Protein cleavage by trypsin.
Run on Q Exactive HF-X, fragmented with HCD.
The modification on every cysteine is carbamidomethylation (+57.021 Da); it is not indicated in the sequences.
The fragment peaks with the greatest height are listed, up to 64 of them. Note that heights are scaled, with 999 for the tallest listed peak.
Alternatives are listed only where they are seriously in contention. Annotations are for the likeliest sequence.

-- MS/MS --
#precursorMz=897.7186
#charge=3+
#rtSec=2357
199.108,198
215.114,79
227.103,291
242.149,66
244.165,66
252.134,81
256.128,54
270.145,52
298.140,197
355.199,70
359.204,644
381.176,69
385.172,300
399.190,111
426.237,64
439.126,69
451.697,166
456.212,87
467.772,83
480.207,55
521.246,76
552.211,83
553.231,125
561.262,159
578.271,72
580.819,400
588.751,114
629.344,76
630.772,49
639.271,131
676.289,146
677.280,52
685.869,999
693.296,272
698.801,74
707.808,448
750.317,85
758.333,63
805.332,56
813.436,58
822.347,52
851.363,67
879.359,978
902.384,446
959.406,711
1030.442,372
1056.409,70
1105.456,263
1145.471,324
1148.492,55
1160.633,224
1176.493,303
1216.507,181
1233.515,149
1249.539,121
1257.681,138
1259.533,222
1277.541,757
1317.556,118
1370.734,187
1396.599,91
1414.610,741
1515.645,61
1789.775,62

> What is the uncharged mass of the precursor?
2690.134 Da, which is the difference m/z − 1.00728 multiplied by 3.

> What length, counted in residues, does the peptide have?
27 amino acid residues.

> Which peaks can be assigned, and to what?
- int. TP, 199.108
- int. EP, 227.103
- int. ATP-H2O, 252.134
- int. ATP, 270.145
- int. PEA, 298.140
- y3, 359.204
- int. PTAD, 385.172
- int. PEAT, 399.190
- y8(2+), 451.697
- int. PTADA, 456.212
- y9(2+), 480.207
- b5, 521.246
- b11(2+), 553.231
- y5, 561.262
- b6, 578.271
- b12(2+), 588.751
- b13(2+), 639.271
- y6, 676.289
- b7, 693.296
- y14-H2O(2+), 698.801
- y14(2+), 707.808
- b8, 750.317
- y15(2+), 758.333
- y7, 805.332
- b17-H2O(2+), 822.347
- a9, 851.363
- b9, 879.359
- y8, 902.384
- y9, 959.406
- y10, 1030.442
- b11, 1105.456
- y11, 1145.471
- a12, 1148.492
- b12, 1176.493
- y12, 1216.507
- a13, 1249.539
- b13-H2O, 1259.533
- b13, 1277.541
- y13, 1317.556
- y14-H2O, 1396.599
- y14, 1414.610
- y15, 1515.645
- b19, 1789.775

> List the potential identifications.
#1 RGSGYGN[Deamidated]GEPEATPTADAGPEDSDPSR, 0.99

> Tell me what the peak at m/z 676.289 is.
At m/z 676.289 the ion is y6, which denotes the last 6 residues (DSDPSR), charge 1+.

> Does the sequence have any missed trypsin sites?
Uncut after R1; total 1.

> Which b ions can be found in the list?
b5, b6, b7, b8, b9, b11, b12, b13 and b19.